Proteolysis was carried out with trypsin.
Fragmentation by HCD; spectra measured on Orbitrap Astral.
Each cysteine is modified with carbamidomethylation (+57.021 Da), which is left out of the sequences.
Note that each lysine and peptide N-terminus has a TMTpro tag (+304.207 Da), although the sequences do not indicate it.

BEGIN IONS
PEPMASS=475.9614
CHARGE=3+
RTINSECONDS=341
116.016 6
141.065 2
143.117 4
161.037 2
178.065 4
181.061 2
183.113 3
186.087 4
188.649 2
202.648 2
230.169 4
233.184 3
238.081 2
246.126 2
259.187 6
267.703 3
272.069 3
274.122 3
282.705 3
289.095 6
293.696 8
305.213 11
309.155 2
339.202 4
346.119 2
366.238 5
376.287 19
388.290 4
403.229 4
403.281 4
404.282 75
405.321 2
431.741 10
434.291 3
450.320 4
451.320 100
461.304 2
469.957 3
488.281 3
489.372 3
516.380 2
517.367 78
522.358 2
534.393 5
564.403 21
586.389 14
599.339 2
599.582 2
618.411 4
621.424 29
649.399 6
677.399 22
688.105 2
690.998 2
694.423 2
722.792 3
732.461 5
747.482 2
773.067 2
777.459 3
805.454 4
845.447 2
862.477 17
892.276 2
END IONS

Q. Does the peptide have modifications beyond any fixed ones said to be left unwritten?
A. No modifications to list.

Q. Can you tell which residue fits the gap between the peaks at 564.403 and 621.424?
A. A difference of 57.021 is observed; it matches glycine (G), residue mass 57.021.

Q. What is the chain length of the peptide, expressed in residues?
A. A total of 7 residues.

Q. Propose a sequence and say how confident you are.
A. VLCQGLK
Confidence: 0.99

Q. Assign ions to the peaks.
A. {"int QG": 186.09, "int LC-CO": 246.13, "int LC": 274.12, "y2 2+": 282.71, "int CQ": 289.10, "tag ion": 305.21, "int CQG": 346.12, "a1": 376.29, "b1": 404.28, "y1-NH3": 434.29, "y1": 451.32, "precursor-H2O 3+": 469.96, "a2": 489.37, "b2": 517.37, "y2": 564.40, "y3": 621.42, "a3": 649.40, "b3": 677.40, "y4-NH3": 732.46, "a4": 777.46, "b4": 805.45, "b5-NH3": 845.45, "b5": 862.48}

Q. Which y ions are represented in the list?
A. y1, y2 and y3.

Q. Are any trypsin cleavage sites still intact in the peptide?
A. Zero.

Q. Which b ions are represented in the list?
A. b1, b2, b3, b4 and b5.

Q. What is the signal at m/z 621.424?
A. The identity of the m/z 621.424 peak is y3: the last 3 residues (GLK), charge 1+.